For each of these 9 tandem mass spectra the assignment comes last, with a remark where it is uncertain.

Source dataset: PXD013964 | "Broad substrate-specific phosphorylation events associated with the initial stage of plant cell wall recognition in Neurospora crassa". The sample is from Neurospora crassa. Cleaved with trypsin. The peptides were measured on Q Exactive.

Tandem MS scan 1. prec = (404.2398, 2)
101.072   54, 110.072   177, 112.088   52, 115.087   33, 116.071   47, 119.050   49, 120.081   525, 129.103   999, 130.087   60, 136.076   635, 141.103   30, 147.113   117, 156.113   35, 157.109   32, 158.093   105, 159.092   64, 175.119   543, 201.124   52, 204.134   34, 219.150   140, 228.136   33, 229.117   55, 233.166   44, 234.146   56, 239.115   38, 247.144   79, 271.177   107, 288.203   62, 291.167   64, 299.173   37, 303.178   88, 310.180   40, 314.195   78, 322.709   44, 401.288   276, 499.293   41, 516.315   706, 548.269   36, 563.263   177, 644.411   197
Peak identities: none made
Assignment: no confident match

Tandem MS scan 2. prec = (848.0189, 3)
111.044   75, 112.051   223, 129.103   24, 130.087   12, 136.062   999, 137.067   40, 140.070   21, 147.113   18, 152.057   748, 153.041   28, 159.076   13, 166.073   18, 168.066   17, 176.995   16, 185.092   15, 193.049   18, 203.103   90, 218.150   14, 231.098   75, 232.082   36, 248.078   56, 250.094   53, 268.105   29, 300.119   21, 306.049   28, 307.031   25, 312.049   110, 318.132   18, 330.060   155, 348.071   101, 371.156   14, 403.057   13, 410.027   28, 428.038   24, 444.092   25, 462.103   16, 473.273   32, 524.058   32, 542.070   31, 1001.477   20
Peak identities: y1+ at 147.113, y2+ at 218.150, y5+ at 473.273, b2+ at 231.098, b3+ at 318.132, y1-H2O+ at 129.103, y1-NH3+ at 130.087, b3-H2O+ at 300.119, b4-H2O+ at 371.156, a2+ at 203.103
Assignment: TESAAASGRTS(ph)PAPSS(ph)GRAS(ph)PSAAK (very low, 20%) / TESAAASGRTS(ph)PAPS(ph)SGRAS(ph)PSAAK (very low, 20%) / TESAAAS(ph)GRTSPAPSS(ph)GRAS(ph)PSAAK (very low, 5%) / TESAAAS(ph)GRTSPAPS(ph)SGRAS(ph)PSAAK (very low, 5%)

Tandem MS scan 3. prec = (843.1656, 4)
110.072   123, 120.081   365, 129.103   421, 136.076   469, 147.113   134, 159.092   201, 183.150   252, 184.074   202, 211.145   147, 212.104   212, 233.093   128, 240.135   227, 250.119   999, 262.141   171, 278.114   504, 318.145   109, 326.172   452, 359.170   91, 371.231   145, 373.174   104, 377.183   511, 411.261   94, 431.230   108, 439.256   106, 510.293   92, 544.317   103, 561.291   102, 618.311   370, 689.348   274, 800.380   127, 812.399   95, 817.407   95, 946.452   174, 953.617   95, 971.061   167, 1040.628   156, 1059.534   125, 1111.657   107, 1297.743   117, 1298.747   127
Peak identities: y1+ at 147.113, y2+ at 262.141, y5+ at 561.291, y6+ at 618.311, y7+ at 689.348, y8+ at 817.407, y9+ at 946.452, y10+ at 1059.534, b2+ at 278.114, b3+ at 377.183, y1-H2O+ at 129.103, y3-H2O+ at 373.174, y8-NH3+ at 800.380, b3-H2O+ at 359.170, a2+ at 250.119, int(PL-CO) at 183.150, int(PL) at 211.145, int(PLD) at 326.172, int(PLDL) at 439.256, int(PLDLA) at 510.293, immonium H at 110.072, immonium F at 120.081, immonium Y at 136.076
Assignment: NYVPLDLASFGEKHDVVDYFLEQAGGLEDK with an M+1 precursor (high, 90%)
Elemental formula: C153H226N36O50 | From protein: Uncharacterized protein (NCU01121, Q1K766)

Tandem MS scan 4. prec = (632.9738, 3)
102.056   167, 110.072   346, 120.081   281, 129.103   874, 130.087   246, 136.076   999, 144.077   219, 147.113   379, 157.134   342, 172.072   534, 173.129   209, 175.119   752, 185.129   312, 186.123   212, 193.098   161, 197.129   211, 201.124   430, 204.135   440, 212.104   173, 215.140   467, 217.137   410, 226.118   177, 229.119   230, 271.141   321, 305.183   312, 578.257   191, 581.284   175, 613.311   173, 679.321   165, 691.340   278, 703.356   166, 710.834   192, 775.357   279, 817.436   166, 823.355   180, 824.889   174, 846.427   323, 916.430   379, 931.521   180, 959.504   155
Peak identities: y1+ at 147.113, y6+ at 703.356, b2+ at 172.072, b3+ at 271.141, y1-H2O+ at 129.103, y1-NH3+ at 130.087, y2-NH3+ at 201.124, a2+ at 144.077, immonium E at 102.056, immonium H at 110.072, immonium F at 120.081, immonium Y at 136.076
Assignment: NGVEVSGYNASLHSNFAK with an M+3 precursor (very low, 35%) / NGVEVSGYN(deam)ASLHSNFAK with an M+2 precursor (very low, 25%)

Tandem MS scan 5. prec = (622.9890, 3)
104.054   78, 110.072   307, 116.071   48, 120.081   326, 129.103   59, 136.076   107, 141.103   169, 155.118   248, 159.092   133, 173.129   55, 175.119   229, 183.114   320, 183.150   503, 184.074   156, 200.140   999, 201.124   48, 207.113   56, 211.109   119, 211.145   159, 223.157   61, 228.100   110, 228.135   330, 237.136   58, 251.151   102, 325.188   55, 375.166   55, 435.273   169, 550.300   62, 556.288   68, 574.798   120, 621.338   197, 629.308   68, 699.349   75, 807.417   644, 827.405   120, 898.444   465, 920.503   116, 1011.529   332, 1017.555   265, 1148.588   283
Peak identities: y1+ at 175.119, y4+ at 556.288, y5+ at 699.349, y6+ at 827.405, y7+ at 898.444, y8+ at 1011.529, y9+ at 1148.588, y9++ at 574.798, b2+ at 228.135, b2-NH3+ at 211.109, a2+ at 200.140, int(HL-CO) at 223.157, int(VH) at 237.136, int(HL) at 251.151, immonium H at 110.072, immonium F at 120.081, immonium Y at 136.076
Assignment: NIGTSFVHLAQE(me)YFAR (high, 90%)
Elemental formula: C86H127N23O24 | From protein: ATP phosphoribosyltransferase (his-2, Q7SDF1)

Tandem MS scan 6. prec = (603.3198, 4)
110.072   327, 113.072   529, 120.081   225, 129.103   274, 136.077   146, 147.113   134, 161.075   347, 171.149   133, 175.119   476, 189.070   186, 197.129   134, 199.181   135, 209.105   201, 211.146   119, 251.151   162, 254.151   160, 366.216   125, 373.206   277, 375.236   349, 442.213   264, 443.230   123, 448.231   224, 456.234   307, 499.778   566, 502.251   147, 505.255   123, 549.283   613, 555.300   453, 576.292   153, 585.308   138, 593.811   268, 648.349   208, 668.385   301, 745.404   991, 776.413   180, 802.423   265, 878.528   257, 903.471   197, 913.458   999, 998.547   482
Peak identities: y1+ at 175.119, y4+ at 456.234, y5+ at 555.300, y6+ at 668.385, y8+ at 878.528, b2+ at 209.105, b5+ at 502.251, b8-H2O++ at 448.231, immonium H at 110.072, immonium F at 120.081
Assignment: AHGHVKPWFQGGQTPLIVSHGR with an M+1 precursor (low, 55%) / AHGHVKPWFQGGQ(deam)TPLIVSHGR (very low, 20%) / AHGHVKPWFQ(deam)GGQTPLIVSHGR (very low, 15%)
From protein: Large ribosomal subunit protein uL15m (mrpl10, Q7SB98)

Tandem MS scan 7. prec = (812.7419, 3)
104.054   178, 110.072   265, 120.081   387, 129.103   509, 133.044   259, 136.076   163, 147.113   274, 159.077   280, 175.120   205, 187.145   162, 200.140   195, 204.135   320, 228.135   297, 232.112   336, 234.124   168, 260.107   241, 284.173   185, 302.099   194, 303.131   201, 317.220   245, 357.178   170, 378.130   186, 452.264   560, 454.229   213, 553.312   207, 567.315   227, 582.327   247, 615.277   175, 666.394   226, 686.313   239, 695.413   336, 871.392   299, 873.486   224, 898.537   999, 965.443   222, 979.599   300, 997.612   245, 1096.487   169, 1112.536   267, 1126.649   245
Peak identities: y1+ at 147.113, y2+ at 204.135, y3+ at 317.220, y8+ at 898.537, y9+ at 997.612, y10+ at 1126.649, b2+ at 159.077, y1-H2O+ at 129.103, y9-H2O+ at 979.599, int(ENI) at 357.178, int(FDD) at 378.130, int(PKENI) at 582.327, int(PKENIL) at 695.413, immonium F at 120.081, immonium C(cam) at 133.044
Assignment: ASSTC(cam)VLNFDDVEVPKENILGK with an M+1 precursor (high, 85%) / ASSTC(cam)VLN(deam)FDDVEVPKENILGK (very low, 5%)
Elemental formula: C105H171N27O37S | From protein: Short/branched chain specific acyl-CoA dehydrogenase, mitochondrial (NCU06543, Q7S9I3)

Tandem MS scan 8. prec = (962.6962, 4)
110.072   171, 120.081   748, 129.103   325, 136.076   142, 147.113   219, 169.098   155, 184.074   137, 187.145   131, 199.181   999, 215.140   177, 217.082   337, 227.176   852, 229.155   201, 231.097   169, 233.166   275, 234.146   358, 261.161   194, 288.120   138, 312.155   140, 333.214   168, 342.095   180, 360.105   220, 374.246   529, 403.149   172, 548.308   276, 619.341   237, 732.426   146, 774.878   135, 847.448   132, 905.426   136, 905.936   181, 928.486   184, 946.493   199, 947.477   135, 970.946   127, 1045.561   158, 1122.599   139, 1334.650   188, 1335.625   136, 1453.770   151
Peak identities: y1+ at 147.113, y2+ at 234.146, y3+ at 333.214, y5+ at 548.308, y6+ at 619.341, y7+ at 732.426, y8+ at 847.448, y12+ at 1334.650, y16++ at 905.426, y17++ at 970.946, b2+ at 227.176, b3+ at 374.246, b9+ at 946.493, b10+ at 1045.561, y1-H2O+ at 129.103, b9-H2O+ at 928.486, a2+ at 199.181, int(LT-CO) at 187.145, int(LT) at 215.140, int(TD) at 217.082, int(TE) at 231.097, int(IF-CO) at 233.166, int(IF) at 261.161, int(GTE) at 288.120, int(DED-H2O) at 342.095, int(DED) at 360.105, int(DGTE) at 403.149, immonium F at 120.081
Assignment: IIFLGDGTEVLTDADDTEMFDNVDEDKDLASQVSK with an M+2 precursor (low, 55%) / IIFLGDGTEVLTDADDTEMFDN(deam)VDEDKDLASQVSK with an M+1 precursor (very low, 35%)
From protein: Protein phosphatase 2C homolog 2 (NCU04600, V5INS2)

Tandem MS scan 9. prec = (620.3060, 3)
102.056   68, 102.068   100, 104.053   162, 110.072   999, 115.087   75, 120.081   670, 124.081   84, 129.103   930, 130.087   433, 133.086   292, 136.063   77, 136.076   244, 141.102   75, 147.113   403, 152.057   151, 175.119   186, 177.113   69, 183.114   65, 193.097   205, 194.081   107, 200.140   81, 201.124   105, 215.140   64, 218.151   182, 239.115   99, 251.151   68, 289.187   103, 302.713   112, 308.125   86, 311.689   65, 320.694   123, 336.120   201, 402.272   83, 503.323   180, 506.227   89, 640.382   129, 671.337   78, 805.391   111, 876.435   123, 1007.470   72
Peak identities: y1+ at 175.119, y6+ at 805.391, b6+ at 640.382, b6++ at 320.694, b6-H2O++ at 311.689, immonium E at 102.056, immonium M at 104.053, immonium Y at 136.076
Assignment: KNLNIGLGY(ph)MEAWIR with an M+1 precursor (very low, 35%) / IMSWMRGQQQHVTEK (very low, 5%)